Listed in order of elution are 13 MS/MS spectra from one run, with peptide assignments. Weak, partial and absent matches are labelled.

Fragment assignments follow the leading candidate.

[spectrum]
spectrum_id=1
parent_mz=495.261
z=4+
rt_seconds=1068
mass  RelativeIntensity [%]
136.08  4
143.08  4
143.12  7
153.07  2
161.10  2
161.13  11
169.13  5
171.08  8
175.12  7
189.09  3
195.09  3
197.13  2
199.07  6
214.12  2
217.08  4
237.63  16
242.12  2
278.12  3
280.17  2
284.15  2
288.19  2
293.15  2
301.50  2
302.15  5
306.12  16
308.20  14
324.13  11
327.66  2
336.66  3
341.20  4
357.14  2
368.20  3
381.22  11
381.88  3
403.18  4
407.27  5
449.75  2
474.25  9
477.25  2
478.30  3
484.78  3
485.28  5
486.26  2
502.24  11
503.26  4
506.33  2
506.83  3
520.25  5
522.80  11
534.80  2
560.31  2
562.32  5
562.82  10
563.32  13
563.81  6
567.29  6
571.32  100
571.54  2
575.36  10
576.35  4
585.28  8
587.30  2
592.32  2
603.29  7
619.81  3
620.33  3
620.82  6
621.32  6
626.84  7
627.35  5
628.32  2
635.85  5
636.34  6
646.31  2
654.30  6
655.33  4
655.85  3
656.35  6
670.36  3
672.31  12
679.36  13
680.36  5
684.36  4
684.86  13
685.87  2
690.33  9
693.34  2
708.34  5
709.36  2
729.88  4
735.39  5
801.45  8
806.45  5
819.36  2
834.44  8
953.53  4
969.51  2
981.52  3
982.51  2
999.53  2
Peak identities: no ion series assigned
Candidates, best first: no confident match

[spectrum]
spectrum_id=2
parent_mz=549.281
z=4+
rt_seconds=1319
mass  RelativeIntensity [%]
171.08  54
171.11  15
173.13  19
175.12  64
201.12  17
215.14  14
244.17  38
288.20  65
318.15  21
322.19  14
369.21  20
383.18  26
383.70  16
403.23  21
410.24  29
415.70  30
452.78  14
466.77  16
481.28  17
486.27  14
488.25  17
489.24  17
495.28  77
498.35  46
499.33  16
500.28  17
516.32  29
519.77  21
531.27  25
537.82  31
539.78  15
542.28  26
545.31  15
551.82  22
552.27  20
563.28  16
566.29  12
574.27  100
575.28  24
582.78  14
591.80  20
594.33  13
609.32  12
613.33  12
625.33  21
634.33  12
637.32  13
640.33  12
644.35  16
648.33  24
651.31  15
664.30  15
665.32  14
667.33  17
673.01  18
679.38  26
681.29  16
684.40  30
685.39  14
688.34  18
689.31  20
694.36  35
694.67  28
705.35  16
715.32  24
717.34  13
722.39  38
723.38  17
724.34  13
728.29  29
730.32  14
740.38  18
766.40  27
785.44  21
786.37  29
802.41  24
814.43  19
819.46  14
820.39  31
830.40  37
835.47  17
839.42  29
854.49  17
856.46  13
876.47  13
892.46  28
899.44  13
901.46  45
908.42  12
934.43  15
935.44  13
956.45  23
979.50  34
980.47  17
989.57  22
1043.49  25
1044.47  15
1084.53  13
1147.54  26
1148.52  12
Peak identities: no ion series assigned
Candidates, best first: unassigned

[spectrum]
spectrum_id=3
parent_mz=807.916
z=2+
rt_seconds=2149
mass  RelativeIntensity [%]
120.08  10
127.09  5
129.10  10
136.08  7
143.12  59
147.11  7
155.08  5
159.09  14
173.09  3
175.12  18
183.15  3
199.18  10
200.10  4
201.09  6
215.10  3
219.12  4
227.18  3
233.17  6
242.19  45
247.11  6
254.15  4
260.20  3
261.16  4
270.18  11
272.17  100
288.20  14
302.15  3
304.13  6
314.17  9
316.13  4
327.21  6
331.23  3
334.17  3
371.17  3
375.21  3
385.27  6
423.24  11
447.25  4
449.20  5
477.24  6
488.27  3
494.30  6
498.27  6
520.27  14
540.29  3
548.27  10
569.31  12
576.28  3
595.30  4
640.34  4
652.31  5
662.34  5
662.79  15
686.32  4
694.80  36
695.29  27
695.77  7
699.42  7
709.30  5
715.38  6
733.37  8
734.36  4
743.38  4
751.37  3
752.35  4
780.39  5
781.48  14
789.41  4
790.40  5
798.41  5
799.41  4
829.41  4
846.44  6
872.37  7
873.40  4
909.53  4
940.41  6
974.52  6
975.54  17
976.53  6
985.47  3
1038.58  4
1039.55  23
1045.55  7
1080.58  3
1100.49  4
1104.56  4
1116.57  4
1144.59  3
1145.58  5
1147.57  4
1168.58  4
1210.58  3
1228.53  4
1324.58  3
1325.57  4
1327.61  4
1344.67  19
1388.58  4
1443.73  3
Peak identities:
| m/z | ion |
|---|---|
| 175.12 | y1 +R |
| 288.20 | y2 +I |
| 540.29 | y4 +HD |
| 1039.55 | y8 |
| 520.27 | y8^2+ |
| 1168.58 | y9 +E |
| 751.37 | y11^2+ +FW |
| 261.16 | b2 +LF |
| 447.25 | b3 +W |
| 576.28 | b4 +E |
| 1327.61 | b10 |
| 975.54 | y8-64 |
| 233.17 | a2 |
| 799.41 | precursor-17^2+ |
| 120.08 | F immonium |
| 159.09 | W immonium |
Candidates, best first:
1. LFWEPM[Oxidation]K[Formyl]VHDIR: 0.30

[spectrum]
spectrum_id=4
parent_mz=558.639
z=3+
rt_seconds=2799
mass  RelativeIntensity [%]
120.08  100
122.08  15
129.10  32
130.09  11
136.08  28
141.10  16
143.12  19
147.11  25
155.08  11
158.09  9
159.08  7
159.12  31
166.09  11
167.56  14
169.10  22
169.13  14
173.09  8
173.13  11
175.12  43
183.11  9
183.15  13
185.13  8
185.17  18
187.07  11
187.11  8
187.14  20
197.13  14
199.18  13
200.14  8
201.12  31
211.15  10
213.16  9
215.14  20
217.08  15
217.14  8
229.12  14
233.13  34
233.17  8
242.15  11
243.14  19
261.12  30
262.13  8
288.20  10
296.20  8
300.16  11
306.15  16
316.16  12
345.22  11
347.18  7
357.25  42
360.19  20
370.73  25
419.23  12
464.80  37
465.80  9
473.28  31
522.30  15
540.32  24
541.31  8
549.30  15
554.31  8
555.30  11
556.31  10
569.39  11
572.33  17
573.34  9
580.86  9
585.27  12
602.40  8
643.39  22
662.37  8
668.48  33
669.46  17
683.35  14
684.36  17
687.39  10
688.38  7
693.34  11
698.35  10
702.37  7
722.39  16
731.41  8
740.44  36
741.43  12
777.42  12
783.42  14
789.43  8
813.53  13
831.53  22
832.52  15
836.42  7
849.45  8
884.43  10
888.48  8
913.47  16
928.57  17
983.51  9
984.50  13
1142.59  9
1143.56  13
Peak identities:
| m/z | ion |
|---|---|
| 175.12 | y1 +R |
| 345.22 | y3 +IG |
| 473.28 | y4 +Q |
| 643.39 | y6 +GI |
| 740.44 | y7 +P |
| 370.73 | y7^2+ |
| 159.08 | b2 +TG |
| 306.15 | b3 +F |
| 419.23 | b4 +I |
| 158.09 | y1-17 |
| 120.08 | F immonium |
Candidates, best first:
1. TGFIVEADTPGIQIGR: 0.99
Modified residues: none
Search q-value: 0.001
Taxon: Homo sapiens
Specificity: one end was not made by the enzyme
Residues whose order the peaks leave open: T1-G2, V5-T9, G11-I12, I14-G15

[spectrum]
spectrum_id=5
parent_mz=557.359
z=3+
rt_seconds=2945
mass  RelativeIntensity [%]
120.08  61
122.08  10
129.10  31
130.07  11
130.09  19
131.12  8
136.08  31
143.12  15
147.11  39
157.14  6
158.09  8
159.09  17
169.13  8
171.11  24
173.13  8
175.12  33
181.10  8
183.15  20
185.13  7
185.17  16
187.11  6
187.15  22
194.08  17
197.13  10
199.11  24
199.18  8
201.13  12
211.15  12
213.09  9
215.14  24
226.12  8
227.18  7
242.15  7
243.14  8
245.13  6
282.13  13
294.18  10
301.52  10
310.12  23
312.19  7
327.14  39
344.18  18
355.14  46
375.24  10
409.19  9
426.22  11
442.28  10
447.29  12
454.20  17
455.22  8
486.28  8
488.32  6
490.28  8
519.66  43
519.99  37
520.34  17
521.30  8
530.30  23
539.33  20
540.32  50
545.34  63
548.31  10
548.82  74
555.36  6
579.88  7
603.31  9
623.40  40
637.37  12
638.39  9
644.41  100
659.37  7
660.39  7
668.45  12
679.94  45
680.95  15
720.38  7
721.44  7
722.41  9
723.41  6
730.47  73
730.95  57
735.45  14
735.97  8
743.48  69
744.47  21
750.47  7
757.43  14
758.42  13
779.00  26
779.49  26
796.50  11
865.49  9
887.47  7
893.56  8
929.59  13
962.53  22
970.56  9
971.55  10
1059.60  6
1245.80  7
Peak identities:
| m/z | ion |
|---|---|
| 147.11 | y1 +K |
| 579.88 | y10^2+ |
| 1245.80 | y11 +S |
| 623.40 | y11^2+ |
| 679.94 | y12^2+ +I |
| 730.47 | y13^2+ +T |
| 779.00 | y14^2+ +P |
| 519.66 | y14^3+ |
| 211.15 | b2 +IP |
| 312.19 | b3 +T |
| 129.10 | y1-18 |
| 130.09 | y1-17 |
| 294.18 | b3-18 |
| 723.41 | b7-18 |
| 183.15 | a2 |
Candidates, best first:
1. IPTISTQLK[Dimethyl]ILSTVK: 0.35

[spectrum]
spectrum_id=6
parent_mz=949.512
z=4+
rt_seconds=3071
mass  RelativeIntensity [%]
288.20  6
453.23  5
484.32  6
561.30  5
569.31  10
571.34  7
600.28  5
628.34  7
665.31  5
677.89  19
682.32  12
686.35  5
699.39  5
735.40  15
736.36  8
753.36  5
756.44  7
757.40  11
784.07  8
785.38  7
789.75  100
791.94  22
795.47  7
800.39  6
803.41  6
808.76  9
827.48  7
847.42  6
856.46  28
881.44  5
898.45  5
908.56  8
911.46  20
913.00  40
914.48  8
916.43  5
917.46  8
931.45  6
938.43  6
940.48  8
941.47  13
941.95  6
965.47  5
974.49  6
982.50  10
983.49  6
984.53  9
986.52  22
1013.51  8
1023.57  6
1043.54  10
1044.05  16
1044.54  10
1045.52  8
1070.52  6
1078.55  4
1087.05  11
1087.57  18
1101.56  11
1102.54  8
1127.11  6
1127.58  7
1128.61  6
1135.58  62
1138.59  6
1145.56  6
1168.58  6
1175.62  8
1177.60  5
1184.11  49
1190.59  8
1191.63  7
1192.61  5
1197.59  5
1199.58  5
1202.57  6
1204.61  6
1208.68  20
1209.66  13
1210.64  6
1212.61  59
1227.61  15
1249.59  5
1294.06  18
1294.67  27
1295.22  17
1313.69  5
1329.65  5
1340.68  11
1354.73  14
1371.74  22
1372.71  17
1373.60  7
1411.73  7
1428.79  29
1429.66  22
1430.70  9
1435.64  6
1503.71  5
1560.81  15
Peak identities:
| m/z | ion |
|---|---|
| 628.34 | y12^2+ |
| 1354.73 | y13 +V |
| 677.89 | y13^2+ |
| 735.40 | y14^2+ +D |
| 791.94 | y15^2+ +I |
| 856.46 | y16^2+ +E |
| 913.00 | y17^2+ +L |
| 986.52 | y18^2+ +F |
| 1043.54 | y19^2+ +N |
| 1087.05 | y20^2+ +S |
| 1135.58 | y21^2+ +P |
| 757.40 | y21^3+ |
| 1184.11 | y22^2+ +P |
| 789.75 | y22^3+ |
| 1212.61 | y23^2+ +G |
| 808.76 | y23^3+ |
| 795.47 | b7 |
| 908.56 | b8 +L |
| 569.31 | b10^2+ +ND |
| 1208.68 | b11 +A |
| 1371.74 | b12 +Y |
| 1078.55 | y20-17^2+ |
| 1175.62 | y22-17^2+ |
| 1191.63 | b11-17 |
| 1411.73 | b13-17 |
| 803.41 | b15-17^2+ |
Candidates, best first:
1. LITKPQNLNDAYGPPSNFLEIDVSNPQTVGVGR[Dimethyl]GR: 0.30

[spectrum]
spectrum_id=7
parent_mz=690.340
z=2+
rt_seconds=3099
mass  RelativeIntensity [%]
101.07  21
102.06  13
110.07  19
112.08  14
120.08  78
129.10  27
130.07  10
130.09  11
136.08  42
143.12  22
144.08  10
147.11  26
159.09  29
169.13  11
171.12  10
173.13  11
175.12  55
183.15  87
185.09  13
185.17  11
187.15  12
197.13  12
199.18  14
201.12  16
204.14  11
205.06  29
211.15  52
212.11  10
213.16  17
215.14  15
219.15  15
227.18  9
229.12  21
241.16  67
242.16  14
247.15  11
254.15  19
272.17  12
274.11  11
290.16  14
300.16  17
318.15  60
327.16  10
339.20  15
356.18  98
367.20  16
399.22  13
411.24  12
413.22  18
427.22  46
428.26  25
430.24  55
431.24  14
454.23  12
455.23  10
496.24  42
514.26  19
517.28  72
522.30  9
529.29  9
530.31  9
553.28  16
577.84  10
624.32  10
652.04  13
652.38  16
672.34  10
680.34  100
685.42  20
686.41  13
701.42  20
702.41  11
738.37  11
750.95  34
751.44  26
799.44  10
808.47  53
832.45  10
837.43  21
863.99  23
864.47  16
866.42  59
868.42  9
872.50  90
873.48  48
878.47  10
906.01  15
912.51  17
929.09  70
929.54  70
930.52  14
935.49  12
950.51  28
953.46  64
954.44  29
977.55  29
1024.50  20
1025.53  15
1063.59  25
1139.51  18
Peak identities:
| m/z | ion |
|---|---|
| 175.12 | y1 +R |
| 430.24 | y4 +PGT |
| 517.28 | y5 +S |
| 680.34 | y6 +Y |
| 866.42 | y7 +W |
| 953.46 | y8 +S |
| 1024.50 | y9 +A |
| 1139.51 | y10 +D |
| 241.16 | b2 +[Formyl]-VL |
| 356.18 | b3 +D |
| 427.22 | b4 +A |
| 514.26 | b5 +S |
| 413.22 | y4-17 |
| 496.24 | b5-18 |
| 213.16 | a2 |
| 399.22 | a4 |
| 300.16 | internal-LDA |
| 136.08 | Y immonium |
| 159.09 | W immonium |
Candidates, best first:
1. [Formyl]-VLDASWYSPGTR: 0.90
Modified residues: formylation on the N-terminus
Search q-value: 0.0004
Taxon: Homo sapiens
Residues whose order the peaks leave open: V1-L2, P9-T11

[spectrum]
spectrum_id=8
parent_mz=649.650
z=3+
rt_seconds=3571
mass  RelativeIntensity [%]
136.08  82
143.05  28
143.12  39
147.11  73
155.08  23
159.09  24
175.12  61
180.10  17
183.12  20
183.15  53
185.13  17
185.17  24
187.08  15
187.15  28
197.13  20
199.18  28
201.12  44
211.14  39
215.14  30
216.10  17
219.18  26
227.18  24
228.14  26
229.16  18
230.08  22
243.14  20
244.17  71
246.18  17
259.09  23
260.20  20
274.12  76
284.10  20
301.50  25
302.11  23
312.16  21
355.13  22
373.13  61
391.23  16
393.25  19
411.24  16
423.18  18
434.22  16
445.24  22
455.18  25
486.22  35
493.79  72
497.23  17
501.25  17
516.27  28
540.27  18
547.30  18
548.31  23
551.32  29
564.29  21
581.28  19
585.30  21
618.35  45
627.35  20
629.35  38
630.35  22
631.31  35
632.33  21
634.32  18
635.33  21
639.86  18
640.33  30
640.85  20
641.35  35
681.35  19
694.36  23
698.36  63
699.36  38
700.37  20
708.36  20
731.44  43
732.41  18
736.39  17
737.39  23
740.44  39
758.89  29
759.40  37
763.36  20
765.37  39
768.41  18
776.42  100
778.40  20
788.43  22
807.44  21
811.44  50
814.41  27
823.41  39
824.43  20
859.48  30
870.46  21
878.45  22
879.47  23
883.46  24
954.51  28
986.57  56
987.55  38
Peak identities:
| m/z | ion |
|---|---|
| 147.11 | y1 +K |
| 246.18 | y2 +V |
| 393.25 | y3 +F |
| 197.13 | y3^2+ |
| 736.39 | y6 +EDV |
| 883.46 | y7 +F |
| 708.36 | y11^2+ |
| 758.89 | y12^2+ +T |
| 823.41 | y13^2+ +E |
| 302.11 | b2 +DW |
| 699.36 | y11-18^2+ |
| 814.41 | y13-18^2+ |
| 284.10 | b2-18 |
| 274.12 | a2 |
| 159.09 | W immonium |
Candidates, best first:
1. DWETK[Dimethyl]NFDFEDVFVK: 0.85
Modified residues: dimethylation on K5
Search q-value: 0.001
Taxon: Homo sapiens
Residues whose order the peaks leave open: D1-W2, K5-D8, E10-V12

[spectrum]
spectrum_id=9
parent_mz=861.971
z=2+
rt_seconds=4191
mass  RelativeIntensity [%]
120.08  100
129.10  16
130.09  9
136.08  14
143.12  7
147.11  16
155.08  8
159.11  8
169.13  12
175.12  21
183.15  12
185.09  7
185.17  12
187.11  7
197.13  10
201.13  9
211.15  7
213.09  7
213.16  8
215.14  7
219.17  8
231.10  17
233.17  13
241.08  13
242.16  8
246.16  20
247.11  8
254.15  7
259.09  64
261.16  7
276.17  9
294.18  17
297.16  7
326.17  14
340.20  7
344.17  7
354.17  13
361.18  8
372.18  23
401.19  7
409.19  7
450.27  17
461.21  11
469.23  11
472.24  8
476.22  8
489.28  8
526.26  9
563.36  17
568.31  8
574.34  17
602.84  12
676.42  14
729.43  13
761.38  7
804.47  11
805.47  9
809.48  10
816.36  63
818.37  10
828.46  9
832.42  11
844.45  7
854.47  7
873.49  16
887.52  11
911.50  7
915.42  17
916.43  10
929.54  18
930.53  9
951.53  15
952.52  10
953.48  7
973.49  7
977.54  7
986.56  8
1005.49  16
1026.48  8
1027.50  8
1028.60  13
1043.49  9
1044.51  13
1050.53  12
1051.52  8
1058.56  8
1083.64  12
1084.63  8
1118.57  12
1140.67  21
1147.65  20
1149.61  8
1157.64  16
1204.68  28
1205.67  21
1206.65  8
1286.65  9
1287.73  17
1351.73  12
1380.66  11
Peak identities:
| m/z | ion |
|---|---|
| 147.11 | y1 +K |
| 294.18 | y2 +F |
| 450.27 | y3 +K[Formyl] |
| 563.36 | y4 +L |
| 951.53 | y7 +M[Oxidation]QI |
| 1147.65 | y9 +PV |
| 574.34 | y9^2+ |
| 1204.68 | y10 +G |
| 602.84 | y10^2+ |
| 1351.73 | y11 +F |
| 259.09 | b2 +EE |
| 372.18 | b3 +I |
| 129.10 | y1-18 |
| 130.09 | y1-17 |
| 241.08 | b2-18 |
| 354.17 | b3-18 |
| 231.10 | a2 |
| 254.15 | internal-GPV |
| 120.08 | F immonium |
Candidates, best first:
1. EEIFGPVM[Oxidation]QILK[Formyl]FK: 0.90
Modified residues: oxidation on M8 and formylation on K12
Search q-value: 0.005
Taxon: Homo sapiens
Residues whose order the peaks leave open: P6-V7, M8-I10

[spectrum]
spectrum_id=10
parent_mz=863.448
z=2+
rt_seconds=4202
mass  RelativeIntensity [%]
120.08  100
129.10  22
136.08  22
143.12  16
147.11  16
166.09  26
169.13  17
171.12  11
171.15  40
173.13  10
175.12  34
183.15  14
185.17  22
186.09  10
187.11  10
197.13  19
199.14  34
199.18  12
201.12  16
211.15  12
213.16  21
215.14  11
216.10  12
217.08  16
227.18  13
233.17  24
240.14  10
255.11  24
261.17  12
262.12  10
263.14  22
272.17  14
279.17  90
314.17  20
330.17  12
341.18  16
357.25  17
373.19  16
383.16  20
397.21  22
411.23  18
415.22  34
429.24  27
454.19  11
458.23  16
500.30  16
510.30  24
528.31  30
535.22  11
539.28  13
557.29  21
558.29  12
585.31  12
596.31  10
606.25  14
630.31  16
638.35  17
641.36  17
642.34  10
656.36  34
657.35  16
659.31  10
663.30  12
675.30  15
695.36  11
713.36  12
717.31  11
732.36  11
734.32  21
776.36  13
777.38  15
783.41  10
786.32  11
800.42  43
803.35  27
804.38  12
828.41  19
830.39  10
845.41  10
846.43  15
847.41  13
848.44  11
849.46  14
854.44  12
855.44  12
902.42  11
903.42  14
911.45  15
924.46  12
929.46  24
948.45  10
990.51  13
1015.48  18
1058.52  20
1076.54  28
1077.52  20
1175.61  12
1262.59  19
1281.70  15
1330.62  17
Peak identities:
| m/z | ion |
|---|---|
| 166.09 | y1 +F |
| 279.17 | y2 +I |
| 199.14 | b2 +VV |
| 314.17 | b3 +D |
| 415.22 | b4 +T |
| 528.31 | b5 +L |
| 656.36 | b7 +GA |
| 828.41 | b9 +GD |
| 929.46 | b10 +T |
| 1076.54 | b11 +F |
| 397.21 | b4-18 |
| 510.30 | b5-18 |
| 638.35 | b7-18 |
| 911.45 | b10-18 |
| 1058.52 | b11-18 |
| 1330.62 | b14-18 |
| 171.15 | a2 |
| 800.42 | a9 |
| 854.44 | precursor-18^2+ |
| 186.09 | internal-GAG |
| 330.17 | internal-DTL |
| 429.24 | internal-VDTL |
| 120.08 | F immonium |
Candidates, best first:
1. VVDTLGAGDTFNASVIF: 0.99
Modified residues: none
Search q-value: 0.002
Taxon: Homo sapiens
Specificity: one end was not made by the enzyme
Residues whose order the peaks leave open: G6-A7, G8-D9, N12-V15

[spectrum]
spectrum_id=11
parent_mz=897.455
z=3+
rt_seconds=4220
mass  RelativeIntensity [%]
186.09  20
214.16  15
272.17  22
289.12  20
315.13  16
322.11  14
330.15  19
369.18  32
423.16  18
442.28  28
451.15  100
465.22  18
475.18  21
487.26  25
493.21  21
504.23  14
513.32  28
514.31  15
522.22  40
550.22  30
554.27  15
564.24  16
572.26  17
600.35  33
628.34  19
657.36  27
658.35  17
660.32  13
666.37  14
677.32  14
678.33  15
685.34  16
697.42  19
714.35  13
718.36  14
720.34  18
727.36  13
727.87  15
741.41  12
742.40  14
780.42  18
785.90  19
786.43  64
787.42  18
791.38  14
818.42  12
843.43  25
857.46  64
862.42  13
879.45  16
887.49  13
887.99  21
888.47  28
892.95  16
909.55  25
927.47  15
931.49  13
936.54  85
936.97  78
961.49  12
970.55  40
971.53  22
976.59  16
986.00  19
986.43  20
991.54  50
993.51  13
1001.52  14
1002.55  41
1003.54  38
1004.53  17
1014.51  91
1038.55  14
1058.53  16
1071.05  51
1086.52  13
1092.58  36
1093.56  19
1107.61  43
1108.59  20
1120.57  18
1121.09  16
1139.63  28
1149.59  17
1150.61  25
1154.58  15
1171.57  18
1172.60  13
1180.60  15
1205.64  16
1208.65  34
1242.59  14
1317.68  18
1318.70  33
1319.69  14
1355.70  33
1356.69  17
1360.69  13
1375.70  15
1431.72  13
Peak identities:
| m/z | ion |
|---|---|
| 272.17 | y2 +PR |
| 487.26 | y4 +NT |
| 600.35 | y5 +I |
| 786.43 | y6 +W |
| 857.46 | y7 +A |
| 970.55 | y8 +L |
| 1107.61 | y9 +H |
| 1208.65 | y10 +T |
| 1355.70 | y11 +F |
| 742.40 | y12^2+ +Q |
| 785.90 | y13^2+ +S |
| 843.43 | y14^2+ +D |
| 892.95 | y15^2+ +V |
| 986.00 | y17^2+ +VS |
| 1014.51 | y18^2+ +G |
| 1071.05 | y19^2+ +L |
| 322.11 | b3 +LGC[Trioxidation] |
| 451.15 | b4 +E |
| 550.22 | b5 +V |
| 927.47 | y16-18^2+ |
| 522.22 | a5 |
Candidates, best first:
1. LGC[Trioxidation]EVLGVSVDSQFTHLAWINTPR: 0.85
Modified residues: trioxidation on C3
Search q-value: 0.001
Taxon: Homo sapiens
Residues whose order the peaks leave open: L1-C3, V8-S9, N21-T22, P23-R24

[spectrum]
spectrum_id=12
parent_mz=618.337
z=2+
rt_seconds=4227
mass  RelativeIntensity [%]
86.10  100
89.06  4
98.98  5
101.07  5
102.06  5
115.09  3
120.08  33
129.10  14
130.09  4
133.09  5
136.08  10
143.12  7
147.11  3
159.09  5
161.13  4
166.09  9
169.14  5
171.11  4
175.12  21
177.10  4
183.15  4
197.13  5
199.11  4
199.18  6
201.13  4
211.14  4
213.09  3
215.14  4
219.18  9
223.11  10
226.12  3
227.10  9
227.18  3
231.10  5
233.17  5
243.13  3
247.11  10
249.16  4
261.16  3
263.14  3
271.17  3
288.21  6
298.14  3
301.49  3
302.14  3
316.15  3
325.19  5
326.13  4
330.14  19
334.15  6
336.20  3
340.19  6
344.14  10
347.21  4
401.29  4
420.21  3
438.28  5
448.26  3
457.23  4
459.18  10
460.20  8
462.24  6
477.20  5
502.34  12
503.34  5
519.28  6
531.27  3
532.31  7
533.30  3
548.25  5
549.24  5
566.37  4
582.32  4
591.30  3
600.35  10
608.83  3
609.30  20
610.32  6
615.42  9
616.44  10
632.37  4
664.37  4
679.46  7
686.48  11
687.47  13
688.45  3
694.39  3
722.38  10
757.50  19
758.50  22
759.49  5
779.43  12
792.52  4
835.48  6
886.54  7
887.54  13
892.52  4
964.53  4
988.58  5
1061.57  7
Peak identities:
| m/z | ion |
|---|---|
| 147.11 | y1 +K |
| 420.21 | y4 +DAS |
| 519.28 | y5 +V |
| 632.37 | y6 +L |
| 779.43 | y7 +F |
| 892.52 | y8 +I |
| 344.14 | b3 +[Formyl]-DSL |
| 457.23 | b4 +I |
| 129.10 | y1-18 |
| 130.09 | y1-17 |
| 988.58 | y9-17 |
| 326.13 | b3-18 |
| 316.15 | a3 |
| 86.10 | L/I immonium |
| 120.08 | F immonium |
Candidates, best first:
1. [Formyl]-DSLIFLVDASK: 0.55

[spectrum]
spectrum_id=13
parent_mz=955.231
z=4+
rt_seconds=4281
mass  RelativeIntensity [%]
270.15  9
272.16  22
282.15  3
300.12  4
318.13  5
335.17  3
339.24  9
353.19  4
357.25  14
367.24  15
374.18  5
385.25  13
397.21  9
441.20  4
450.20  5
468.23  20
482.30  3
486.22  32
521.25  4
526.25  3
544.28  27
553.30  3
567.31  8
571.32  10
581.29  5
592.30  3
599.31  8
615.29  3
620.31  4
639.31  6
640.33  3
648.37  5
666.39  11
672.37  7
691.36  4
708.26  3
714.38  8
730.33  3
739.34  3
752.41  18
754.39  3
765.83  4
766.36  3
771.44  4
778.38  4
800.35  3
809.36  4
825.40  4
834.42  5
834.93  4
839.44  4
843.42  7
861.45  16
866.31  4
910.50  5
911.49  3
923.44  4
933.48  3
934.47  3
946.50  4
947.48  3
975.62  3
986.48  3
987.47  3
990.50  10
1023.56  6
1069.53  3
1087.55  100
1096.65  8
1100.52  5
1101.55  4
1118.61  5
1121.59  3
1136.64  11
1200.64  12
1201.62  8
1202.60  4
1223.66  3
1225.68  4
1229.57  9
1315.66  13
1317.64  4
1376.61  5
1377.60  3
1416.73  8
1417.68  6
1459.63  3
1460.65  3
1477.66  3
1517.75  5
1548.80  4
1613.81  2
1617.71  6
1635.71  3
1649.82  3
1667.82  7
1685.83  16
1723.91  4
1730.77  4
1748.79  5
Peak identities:
| m/z | ion |
|---|---|
| 397.21 | y3 +SYK |
| 567.31 | y5 +VA |
| 714.38 | y6 +F |
| 861.45 | y7 +F |
| 990.50 | y8 +E |
| 1087.55 | y9 +P |
| 544.28 | y9^2+ |
| 1200.64 | y10 +L |
| 1315.66 | y11 +D |
| 1416.73 | y12 +T |
| 1517.75 | y13 +T |
| 1685.83 | y15 +PA |
| 843.42 | y15^2+ |
| 272.16 | b3 +LGT |
| 385.25 | b4 +L |
| 482.30 | b5 +P |
| 666.39 | b7 +PS |
| 1613.81 | b15 |
| 1069.53 | y9-18 |
| 592.30 | y10-17^2+ |
| 1667.82 | y15-18 |
| 834.42 | y15-18^2+ |
| 934.47 | y17-18^2+ |
| 367.24 | b4-18 |
| 648.37 | b7-18 |
| 357.25 | a4 |
| 270.15 | internal-PAT |
| 282.15 | internal-PPS |
| 300.12 | internal-TTD-18 |
| 318.13 | internal-TTD |
| 374.18 | internal-PEF |
| 486.22 | internal-PATTD |
| 599.31 | internal-PATTDL |
| 620.31 | internal-PEFFV |
Candidates, best first:
1. LGTLPPSPMLLSM[Dioxidation]NEM[Oxidation]TASLPATTDLPEFFVASYK: 0.15
2. LGTLPPSPM[Dioxidation]LLSMNEM[Oxidation]TASLPATTDLPEFFVASYK: 0.15
3. LGTLPPSPM[Dioxidation]LLSM[Oxidation]NEMTASLPATTDLPEFFVASYK: 0.05
The fragments leave the site open.

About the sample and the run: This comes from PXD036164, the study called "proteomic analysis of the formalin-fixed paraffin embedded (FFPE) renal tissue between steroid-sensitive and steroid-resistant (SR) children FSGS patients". The sample was taken from Homo sapiens. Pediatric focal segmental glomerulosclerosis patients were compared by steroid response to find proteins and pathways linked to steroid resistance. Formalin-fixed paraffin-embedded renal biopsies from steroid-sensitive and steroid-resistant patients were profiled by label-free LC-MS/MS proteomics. The sample: material: kidney biopsy, formalin-fixed paraffin-embedded; clinical group: focal segmental glomerulosclerosis (children). Digest: trypsin. Which instrument and fragmentation? Q Exactive HF and HCD.